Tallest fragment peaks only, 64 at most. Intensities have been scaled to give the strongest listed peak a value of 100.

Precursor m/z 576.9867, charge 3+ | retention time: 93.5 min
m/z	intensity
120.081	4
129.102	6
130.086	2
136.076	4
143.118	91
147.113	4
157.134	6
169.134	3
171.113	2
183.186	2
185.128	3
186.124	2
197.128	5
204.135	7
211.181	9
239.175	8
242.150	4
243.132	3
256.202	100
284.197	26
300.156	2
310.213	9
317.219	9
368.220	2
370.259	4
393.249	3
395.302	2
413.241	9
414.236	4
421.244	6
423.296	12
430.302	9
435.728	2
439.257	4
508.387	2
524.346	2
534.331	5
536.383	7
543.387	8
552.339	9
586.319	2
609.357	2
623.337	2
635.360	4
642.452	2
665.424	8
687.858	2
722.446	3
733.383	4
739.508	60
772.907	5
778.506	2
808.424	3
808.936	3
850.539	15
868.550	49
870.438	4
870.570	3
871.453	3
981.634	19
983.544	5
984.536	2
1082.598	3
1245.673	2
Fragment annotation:
- 147.113: y1
- 204.135: y2
- 414.236: y4
- 586.319: y6
- 733.383: y7
- 870.438: y8
- 435.728: y8 2+
- 983.544: y9
- 1082.598: y10
- 1245.673: y11
- 623.337: y11 2+
- 687.858: y12 2+
- 772.907: y14 2+
- 808.424: y15 2+
- 185.128: b2
- 242.150: b3
- 129.102: y1-H2O
- 130.086: y1-NH3
- 186.124: y2-H2O
- 157.134: a2
- 120.081: imm. F
- 136.076: imm. Y
Top candidate: LAGLEYVLHFTALN[Ammonia-loss]GK
Assignment confidence: 0.40
Runners-up: nothing close
Measured neutral mass: 1727.938 Da

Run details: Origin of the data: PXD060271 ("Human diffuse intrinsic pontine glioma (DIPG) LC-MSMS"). The sample was taken from Homo sapiens. Sample details: material: cells; extract: anti-Flag immunoprecipitation. The peptides come from proteins digested with trypsin. Instrument: Q Exactive HF (fragmentation by HCD).